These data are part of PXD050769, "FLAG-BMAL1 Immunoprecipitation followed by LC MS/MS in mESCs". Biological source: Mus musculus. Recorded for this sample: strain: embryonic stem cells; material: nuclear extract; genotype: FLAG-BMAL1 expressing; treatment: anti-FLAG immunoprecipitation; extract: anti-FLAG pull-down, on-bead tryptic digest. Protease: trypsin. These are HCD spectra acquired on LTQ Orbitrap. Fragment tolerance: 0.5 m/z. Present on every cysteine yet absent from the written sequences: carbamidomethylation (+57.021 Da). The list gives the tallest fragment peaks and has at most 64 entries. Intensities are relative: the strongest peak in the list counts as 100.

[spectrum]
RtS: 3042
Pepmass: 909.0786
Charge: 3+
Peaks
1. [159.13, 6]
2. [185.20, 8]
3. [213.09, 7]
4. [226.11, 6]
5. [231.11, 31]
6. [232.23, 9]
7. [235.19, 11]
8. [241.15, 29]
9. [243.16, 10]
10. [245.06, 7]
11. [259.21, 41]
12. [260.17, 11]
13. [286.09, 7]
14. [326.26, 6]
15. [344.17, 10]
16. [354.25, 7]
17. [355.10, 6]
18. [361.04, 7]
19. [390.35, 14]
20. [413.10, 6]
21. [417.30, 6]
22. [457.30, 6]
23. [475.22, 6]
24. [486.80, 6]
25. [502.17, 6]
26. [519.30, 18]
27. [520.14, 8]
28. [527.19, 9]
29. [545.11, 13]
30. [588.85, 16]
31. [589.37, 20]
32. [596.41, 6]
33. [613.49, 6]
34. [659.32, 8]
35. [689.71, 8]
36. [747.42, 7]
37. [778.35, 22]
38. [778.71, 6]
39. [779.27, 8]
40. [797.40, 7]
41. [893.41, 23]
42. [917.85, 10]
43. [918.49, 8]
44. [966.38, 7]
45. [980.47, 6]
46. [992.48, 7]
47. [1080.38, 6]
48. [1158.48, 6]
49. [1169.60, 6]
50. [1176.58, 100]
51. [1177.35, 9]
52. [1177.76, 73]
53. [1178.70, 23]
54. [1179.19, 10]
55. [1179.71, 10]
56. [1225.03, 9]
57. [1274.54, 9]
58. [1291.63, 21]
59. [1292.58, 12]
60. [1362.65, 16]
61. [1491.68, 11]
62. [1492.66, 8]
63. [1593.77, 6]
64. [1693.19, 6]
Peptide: EELN(deam)GSFLNQTEADPSVDMKEQSR (95%)
Elemental formula: C112H177N31O46S
Error: -1.6 ppm
Share of listed intensity explained: 54%
Source protein: Serine/arginine repetitive matrix protein 2 (Srrm2, Q8BTI8)
Organism: Mus musculus
Measured neutral mass: 2724.214 Da
Fragment assignments: y10 1176.58, b2 259.21, a2 231.11, b2-H2O 241.15, y7 893.41, b7 or y6 778.35, y11 1291.63, y4 519.30, y10++ 588.85, y12 1362.65, y3 390.35, y11 13C 1292.58, y13 1491.68, a3 344.17, y16++ 917.85, y22-H2O++ 1225.03, b5-NH3 527.19, y11-NH3 1274.54, y4 13C 520.14, y13 13C 1492.66, y8 992.48, b3-H2O 354.25, y2-NH3 245.06, y4-NH3 502.17, y10-H2O 1158.48